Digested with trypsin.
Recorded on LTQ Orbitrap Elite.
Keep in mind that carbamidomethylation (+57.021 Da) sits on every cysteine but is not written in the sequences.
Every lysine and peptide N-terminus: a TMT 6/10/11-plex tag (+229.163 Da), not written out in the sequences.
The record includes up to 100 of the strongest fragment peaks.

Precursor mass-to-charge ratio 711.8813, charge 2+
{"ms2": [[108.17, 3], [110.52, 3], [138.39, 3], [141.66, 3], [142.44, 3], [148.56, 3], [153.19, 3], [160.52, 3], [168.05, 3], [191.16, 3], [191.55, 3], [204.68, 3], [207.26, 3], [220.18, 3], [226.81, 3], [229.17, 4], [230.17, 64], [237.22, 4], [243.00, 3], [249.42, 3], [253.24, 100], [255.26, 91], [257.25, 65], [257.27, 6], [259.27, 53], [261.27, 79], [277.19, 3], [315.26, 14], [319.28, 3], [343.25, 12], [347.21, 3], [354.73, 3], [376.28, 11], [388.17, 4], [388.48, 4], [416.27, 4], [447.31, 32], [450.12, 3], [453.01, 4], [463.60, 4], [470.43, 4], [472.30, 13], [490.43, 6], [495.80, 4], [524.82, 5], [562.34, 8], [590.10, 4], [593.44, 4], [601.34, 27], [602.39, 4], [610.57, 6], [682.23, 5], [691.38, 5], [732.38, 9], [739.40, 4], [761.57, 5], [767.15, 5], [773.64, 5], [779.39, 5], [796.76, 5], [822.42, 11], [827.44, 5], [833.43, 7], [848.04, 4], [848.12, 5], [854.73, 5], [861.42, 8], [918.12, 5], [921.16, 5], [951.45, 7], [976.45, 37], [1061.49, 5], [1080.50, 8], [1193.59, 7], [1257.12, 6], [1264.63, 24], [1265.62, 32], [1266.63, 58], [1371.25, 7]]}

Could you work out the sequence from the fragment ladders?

Precursor at m/z 711.8813 and 2+, hence neutral mass 1421.748 Da.

y ladder as read from the C-terminus, with water plus a proton (19.018) as the base:
y1 376.28: +357.26 = K(+229.16)
y2 447.31: +71.03 = A
y3 562.34: +115.03 = D
y4 691.38: +129.04 = E
y5 822.42: +131.04 = M
y6 951.45: +129.03 = E
y7 1080.50: +129.05 = E
Between the last y ion and the whole peptide (MH+): 342.26 = L/I with the terminal +229.16

Take a proton (1.007) as the start and read the b series from the N-terminus:
b1 343.25: +342.24 = L/I with the terminal +229.16
b2 472.30: +129.05 = E
b3 601.34: +129.04 = E
b4 732.38: +131.04 = M
b5 861.42: +129.04 = E
b6 976.45: +115.03 = D
From the final b ion to the full peptide (MH+, water subtracted): 428.29 = a gap, perhaps A + K(+229.16)

Answer: the peptide is IEEMEDAK, with calculated mass 1421.748 Da. The steps do not tell L from I, so the letters chosen there are not shown by the ladders.

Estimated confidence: 0.99
Ion assignments: {"376.28": "y_1", "447.31": "y_2", "562.34": "y_3", "691.38": "y_4", "822.42": "y_5", "951.45": "y_6", "1080.50": "y_7", "343.25": "b_1", "472.30": "b_2", "601.34": "b_3", "732.38": "b_4", "861.42": "b_5", "976.45": "b_6", "315.26": "a_1", "833.43": "a_5", "230.17": "cleaved tag"}